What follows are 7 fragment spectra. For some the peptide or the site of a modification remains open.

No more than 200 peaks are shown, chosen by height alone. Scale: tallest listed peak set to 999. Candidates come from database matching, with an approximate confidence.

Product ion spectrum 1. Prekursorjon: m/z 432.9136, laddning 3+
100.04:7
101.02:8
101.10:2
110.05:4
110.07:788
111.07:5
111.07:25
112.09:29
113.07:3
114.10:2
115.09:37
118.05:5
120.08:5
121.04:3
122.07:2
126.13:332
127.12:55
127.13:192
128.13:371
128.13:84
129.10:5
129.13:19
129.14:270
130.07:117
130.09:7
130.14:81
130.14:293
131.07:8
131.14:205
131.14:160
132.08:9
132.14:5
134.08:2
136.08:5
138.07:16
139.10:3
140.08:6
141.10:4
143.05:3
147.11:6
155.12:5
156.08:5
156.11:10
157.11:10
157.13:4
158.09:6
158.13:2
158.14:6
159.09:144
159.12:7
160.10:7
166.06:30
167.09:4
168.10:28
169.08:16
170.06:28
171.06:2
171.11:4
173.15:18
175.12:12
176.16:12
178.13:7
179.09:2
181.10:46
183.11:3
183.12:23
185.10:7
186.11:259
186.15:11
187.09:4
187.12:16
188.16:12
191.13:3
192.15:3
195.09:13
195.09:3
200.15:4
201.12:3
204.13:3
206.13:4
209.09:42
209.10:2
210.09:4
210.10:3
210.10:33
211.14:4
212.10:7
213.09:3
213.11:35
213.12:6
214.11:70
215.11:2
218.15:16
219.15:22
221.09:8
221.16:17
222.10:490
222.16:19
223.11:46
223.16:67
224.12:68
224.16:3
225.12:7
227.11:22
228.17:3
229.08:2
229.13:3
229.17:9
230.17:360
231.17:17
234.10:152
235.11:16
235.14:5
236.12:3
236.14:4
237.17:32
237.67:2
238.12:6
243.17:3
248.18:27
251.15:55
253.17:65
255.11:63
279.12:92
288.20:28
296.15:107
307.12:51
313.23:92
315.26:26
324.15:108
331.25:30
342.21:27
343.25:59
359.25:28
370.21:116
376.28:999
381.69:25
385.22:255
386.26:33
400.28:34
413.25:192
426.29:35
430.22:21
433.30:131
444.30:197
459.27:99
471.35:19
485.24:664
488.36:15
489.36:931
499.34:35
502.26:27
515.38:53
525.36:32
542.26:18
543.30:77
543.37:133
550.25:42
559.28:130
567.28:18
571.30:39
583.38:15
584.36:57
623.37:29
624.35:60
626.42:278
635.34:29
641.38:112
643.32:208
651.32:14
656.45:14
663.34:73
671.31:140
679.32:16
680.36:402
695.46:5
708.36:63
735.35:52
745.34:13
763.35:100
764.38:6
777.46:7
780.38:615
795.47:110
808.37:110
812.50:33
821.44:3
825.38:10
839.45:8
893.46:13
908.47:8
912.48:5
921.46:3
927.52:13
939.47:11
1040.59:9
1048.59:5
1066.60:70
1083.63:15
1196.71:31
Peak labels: none made
Candidate: unidentified

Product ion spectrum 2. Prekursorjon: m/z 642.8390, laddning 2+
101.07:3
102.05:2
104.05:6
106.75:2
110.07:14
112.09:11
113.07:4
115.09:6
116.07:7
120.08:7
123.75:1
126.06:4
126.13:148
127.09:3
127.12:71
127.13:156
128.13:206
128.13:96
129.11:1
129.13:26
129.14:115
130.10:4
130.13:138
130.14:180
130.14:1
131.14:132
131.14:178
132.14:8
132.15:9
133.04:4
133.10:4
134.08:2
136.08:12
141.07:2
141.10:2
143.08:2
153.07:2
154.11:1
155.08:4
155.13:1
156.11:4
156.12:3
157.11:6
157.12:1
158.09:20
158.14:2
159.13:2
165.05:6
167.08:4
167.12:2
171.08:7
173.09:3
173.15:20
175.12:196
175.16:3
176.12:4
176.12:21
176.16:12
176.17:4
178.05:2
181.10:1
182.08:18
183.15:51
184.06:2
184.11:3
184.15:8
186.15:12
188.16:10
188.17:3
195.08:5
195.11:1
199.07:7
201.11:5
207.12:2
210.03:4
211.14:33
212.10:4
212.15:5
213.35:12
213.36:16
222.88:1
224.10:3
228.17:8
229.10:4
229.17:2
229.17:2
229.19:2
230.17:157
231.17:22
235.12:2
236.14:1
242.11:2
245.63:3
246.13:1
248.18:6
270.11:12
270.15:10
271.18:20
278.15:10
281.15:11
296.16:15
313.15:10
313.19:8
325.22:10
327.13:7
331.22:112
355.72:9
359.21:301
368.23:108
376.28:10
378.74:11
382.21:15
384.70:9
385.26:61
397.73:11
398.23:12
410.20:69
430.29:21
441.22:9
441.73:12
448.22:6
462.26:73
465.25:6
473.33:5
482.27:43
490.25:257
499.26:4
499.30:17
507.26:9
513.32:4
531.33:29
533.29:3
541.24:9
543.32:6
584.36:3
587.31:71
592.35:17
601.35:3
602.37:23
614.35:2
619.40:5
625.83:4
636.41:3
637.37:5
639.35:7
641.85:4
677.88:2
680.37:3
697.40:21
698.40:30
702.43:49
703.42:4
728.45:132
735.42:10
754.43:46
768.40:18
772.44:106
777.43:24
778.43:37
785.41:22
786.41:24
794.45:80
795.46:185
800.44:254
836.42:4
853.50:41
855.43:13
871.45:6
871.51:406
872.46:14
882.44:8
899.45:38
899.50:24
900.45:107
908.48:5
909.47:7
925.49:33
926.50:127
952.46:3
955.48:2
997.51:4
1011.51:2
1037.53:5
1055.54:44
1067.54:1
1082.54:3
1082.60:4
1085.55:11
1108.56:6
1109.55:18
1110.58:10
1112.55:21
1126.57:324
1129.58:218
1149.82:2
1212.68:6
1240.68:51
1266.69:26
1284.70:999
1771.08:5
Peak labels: none made
Candidate: none found

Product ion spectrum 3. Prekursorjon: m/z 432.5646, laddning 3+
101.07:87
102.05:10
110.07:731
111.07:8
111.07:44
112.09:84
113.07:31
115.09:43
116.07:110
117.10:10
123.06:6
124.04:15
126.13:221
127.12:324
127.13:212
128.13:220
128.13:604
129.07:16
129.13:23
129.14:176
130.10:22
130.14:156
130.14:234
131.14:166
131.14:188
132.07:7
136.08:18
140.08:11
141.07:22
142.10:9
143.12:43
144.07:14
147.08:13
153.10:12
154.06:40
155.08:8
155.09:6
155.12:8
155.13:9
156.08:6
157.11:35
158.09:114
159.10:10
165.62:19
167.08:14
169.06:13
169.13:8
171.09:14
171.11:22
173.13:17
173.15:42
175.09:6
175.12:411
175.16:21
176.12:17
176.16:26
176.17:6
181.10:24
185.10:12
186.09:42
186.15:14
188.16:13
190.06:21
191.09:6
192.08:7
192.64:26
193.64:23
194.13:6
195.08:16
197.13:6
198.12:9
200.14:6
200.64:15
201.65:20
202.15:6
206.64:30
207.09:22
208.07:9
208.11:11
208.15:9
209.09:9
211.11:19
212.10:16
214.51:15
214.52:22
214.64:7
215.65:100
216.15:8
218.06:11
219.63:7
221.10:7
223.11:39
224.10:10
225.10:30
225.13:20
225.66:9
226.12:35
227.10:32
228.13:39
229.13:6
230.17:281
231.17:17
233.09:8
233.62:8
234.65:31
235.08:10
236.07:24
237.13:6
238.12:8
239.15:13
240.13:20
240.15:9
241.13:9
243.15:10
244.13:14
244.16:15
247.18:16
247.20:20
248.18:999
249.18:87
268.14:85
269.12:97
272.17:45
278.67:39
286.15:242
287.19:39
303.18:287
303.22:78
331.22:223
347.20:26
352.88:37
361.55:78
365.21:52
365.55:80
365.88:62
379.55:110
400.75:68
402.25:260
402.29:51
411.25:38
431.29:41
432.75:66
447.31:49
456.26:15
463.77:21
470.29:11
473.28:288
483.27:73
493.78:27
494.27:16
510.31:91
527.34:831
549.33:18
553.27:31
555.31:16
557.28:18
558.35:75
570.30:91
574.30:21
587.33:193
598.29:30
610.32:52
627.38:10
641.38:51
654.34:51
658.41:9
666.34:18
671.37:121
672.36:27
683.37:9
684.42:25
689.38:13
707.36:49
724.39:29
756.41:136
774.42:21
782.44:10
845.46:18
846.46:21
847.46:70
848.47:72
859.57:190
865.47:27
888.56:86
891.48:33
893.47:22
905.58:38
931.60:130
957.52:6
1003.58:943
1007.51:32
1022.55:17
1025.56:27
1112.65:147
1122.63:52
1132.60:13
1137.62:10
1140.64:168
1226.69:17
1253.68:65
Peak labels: none made
Candidate: no confident match

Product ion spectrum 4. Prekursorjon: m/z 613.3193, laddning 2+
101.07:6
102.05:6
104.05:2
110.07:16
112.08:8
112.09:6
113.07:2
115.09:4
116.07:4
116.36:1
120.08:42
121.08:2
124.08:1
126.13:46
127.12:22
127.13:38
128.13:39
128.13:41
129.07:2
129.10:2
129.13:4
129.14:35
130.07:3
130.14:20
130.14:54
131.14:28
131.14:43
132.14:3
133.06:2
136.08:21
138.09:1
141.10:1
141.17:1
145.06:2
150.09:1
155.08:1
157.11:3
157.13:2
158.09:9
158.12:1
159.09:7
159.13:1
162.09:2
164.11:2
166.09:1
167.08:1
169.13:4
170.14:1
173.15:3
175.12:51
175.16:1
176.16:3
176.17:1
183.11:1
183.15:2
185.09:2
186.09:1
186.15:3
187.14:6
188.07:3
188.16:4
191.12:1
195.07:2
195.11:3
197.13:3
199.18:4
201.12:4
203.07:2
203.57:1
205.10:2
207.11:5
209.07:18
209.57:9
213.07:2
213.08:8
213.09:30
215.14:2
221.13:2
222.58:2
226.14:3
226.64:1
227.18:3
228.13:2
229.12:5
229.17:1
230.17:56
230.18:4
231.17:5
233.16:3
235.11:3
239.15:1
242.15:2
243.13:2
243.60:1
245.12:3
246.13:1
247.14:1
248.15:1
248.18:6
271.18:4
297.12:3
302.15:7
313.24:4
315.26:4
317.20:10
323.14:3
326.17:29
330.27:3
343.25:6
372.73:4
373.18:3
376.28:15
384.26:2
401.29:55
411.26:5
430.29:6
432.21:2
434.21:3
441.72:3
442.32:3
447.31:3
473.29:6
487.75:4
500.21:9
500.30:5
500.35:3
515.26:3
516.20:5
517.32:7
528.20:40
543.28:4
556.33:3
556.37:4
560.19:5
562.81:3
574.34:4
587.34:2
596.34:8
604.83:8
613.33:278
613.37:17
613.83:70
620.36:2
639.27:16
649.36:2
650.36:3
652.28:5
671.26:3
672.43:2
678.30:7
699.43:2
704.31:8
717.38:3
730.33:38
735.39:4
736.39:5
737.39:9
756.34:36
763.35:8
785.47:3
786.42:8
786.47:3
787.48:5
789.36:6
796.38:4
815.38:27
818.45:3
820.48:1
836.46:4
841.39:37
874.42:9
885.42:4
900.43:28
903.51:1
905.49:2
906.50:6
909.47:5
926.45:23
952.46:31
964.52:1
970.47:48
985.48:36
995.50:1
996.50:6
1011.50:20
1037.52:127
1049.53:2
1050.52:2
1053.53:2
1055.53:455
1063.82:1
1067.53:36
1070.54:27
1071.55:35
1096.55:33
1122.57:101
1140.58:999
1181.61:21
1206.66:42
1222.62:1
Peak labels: none made
Candidate: none found

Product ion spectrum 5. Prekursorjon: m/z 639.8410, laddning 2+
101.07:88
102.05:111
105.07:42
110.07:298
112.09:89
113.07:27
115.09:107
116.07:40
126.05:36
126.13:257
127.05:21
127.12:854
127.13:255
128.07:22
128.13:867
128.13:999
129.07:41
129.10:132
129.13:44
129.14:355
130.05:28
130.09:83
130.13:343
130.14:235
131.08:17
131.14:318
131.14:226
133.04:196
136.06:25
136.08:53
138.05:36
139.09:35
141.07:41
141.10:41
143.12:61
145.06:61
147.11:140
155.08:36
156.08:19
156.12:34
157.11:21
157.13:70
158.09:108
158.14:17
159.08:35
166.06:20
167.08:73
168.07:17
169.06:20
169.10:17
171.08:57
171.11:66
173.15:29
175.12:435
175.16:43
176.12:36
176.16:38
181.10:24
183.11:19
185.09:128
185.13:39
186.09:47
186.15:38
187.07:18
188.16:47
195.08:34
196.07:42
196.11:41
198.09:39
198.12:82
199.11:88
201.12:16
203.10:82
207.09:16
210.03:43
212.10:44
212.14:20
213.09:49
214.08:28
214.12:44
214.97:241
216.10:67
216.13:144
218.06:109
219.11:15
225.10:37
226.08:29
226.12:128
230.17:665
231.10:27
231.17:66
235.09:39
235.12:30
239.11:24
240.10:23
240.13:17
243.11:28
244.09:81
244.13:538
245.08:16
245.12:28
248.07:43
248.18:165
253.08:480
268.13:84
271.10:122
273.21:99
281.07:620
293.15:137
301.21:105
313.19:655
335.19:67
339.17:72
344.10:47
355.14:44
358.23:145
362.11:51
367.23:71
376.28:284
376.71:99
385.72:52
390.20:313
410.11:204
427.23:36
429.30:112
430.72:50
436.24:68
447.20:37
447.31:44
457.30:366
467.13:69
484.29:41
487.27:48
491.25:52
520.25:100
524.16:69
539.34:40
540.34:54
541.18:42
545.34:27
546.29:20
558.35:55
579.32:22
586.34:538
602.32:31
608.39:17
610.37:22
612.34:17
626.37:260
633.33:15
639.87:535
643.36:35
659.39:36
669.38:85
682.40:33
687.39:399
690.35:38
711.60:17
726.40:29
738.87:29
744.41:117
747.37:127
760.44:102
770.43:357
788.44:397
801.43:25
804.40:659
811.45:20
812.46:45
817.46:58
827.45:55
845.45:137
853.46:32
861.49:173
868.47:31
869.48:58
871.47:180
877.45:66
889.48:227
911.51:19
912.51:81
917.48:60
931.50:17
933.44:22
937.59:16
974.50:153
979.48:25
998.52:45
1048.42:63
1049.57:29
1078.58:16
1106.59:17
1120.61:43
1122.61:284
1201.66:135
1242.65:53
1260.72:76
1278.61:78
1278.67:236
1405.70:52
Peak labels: none made
Candidate: no reliable match

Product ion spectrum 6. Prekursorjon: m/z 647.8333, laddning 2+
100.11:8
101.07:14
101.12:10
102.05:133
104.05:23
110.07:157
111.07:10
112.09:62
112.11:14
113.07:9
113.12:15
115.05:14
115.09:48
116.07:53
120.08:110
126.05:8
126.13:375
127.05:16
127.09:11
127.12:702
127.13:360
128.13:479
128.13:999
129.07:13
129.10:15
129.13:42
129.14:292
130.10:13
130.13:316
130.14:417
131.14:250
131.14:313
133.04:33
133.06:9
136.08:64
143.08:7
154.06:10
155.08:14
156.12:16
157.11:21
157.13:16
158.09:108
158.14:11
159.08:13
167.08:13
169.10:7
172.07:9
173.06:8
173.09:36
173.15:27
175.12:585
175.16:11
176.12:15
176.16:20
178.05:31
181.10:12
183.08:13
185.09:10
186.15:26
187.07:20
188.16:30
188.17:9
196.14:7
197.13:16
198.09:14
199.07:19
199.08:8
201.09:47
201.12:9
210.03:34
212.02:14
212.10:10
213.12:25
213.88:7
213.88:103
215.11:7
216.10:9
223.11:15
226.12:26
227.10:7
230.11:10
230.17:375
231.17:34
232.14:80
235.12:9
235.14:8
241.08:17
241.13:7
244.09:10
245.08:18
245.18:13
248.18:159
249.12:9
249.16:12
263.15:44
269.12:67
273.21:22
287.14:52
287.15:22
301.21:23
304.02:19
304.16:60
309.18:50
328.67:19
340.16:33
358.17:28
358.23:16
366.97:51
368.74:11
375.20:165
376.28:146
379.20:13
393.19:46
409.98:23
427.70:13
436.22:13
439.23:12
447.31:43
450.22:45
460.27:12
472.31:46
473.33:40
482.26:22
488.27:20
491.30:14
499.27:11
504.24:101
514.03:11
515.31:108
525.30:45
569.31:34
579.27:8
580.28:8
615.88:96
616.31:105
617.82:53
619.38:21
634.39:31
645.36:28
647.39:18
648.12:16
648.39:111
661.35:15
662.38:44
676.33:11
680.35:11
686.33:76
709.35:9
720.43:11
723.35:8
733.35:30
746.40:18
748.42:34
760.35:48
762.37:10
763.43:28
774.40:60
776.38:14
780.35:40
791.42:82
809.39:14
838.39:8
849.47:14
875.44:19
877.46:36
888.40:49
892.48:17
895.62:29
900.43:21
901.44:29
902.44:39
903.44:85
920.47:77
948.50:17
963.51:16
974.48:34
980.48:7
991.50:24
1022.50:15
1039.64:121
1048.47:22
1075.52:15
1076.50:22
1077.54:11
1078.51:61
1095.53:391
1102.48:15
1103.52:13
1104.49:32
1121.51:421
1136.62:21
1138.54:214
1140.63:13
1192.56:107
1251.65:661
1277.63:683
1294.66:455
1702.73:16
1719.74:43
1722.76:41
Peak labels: [(175.12, "y1"), (304.16, "y2"), (375.20, "y3"), (504.24, "y4"), (780.35, "y6"), (515.31, "b2"), (662.38, "b3"), (791.42, "b4"), (920.47, "b5"), (991.50, "b6"), (157.11, "y1-H2O"), (158.09, "y1-NH3"), (287.14, "y2-NH3"), (358.17, "y3-NH3"), (645.36, "b3-NH3"), (774.40, "b4-NH3"), (903.44, "b5-NH3"), (974.48, "b6-NH3"), (1103.52, "b7-NH3"), (634.39, "a3"), (763.43, "a4"), (892.48, "a5"), (963.51, "a6"), (1294.66, "precursor"), (102.05, "imm. E"), (112.09, "imm. R-NH3"), (120.08, "imm. F"), (230.17, "whole tag"), (126.13, "tag reporter"), (127.12, "tag reporter"), (127.13, "tag reporter"), (128.13, "tag reporter"), (128.13, "tag reporter"), (129.13, "tag reporter"), (129.14, "tag reporter"), (130.13, "tag reporter"), (130.14, "tag reporter"), (131.14, "tag reporter"), (131.14, "tag reporter"), (176.12, "y1 M+1"), (231.17, "whole tag M+1")]
Candidate: (tmt)-ERFEEAER (confidence 0.45)

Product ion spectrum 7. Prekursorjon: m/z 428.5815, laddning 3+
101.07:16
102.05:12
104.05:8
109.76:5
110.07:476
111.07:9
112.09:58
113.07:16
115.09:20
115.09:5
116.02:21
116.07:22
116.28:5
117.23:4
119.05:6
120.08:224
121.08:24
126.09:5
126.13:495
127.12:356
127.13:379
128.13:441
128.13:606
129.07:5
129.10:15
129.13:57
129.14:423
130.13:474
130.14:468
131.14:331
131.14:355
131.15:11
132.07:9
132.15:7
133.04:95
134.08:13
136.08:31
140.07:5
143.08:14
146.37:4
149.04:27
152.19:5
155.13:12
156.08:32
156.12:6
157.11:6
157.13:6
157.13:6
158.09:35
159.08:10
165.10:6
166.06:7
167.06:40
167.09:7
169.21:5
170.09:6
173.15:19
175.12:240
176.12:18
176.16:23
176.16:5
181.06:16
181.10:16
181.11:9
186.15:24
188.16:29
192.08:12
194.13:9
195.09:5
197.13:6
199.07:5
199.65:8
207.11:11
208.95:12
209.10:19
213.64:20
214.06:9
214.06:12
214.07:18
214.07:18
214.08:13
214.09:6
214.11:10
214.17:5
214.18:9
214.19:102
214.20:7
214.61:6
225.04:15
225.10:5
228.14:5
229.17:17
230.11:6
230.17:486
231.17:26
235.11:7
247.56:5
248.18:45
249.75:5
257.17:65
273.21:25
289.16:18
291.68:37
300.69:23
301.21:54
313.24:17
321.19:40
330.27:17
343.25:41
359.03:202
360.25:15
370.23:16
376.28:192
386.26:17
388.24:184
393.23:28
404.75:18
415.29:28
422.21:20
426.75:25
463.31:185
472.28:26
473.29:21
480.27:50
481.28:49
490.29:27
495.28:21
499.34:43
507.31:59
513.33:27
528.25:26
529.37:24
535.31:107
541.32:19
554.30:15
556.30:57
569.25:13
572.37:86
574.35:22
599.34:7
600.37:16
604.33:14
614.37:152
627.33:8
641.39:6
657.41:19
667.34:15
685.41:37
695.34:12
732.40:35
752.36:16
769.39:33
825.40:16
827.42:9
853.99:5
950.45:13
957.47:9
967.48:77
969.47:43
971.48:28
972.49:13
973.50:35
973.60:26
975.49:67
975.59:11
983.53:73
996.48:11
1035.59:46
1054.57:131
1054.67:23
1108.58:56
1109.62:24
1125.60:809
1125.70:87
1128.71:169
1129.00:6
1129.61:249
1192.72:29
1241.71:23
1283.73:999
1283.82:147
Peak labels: [(175.12, "y1"), (983.53, "y6"), (301.21, "b1"), (388.24, "b2"), (535.31, "b3"), (695.34, "b4"), (752.36, "b5"), (1109.62, "b6"), (157.11, "y1-H2O"), (158.09, "y1-NH3"), (572.37, "y3-NH3"), (732.40, "y4-NH3"), (370.23, "b2-H2O"), (273.21, "a1"), (360.25, "a2"), (507.31, "a3"), (667.34, "a4"), (1283.73, "precursor"), (112.09, "imm. R-NH3"), (120.08, "imm. F"), (133.04, "imm. C(cam)"), (230.17, "whole tag"), (126.13, "tag reporter"), (127.12, "tag reporter"), (127.13, "tag reporter"), (128.13, "tag reporter"), (128.13, "tag reporter"), (129.13, "tag reporter"), (129.14, "tag reporter"), (130.13, "tag reporter"), (130.14, "tag reporter"), (131.14, "tag reporter"), (131.14, "tag reporter"), (131.15, "tag reporter"), (121.08, "imm. F M+1"), (132.15, "tag reporter M+1"), (176.12, "y1 M+1"), (231.17, "whole tag M+1")]
Candidate: (tmt)-ASFC(cam)GK(tmt)R (confidence 0.60)

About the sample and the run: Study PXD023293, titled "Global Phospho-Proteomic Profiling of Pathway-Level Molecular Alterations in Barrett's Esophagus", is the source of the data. Sample from Homo sapiens. Proteolytic enzyme: trypsin. The instrument was Q Exactive HF-X. Processing: isotope clusters collapsed and converted to charge 1; other peaks left as measured.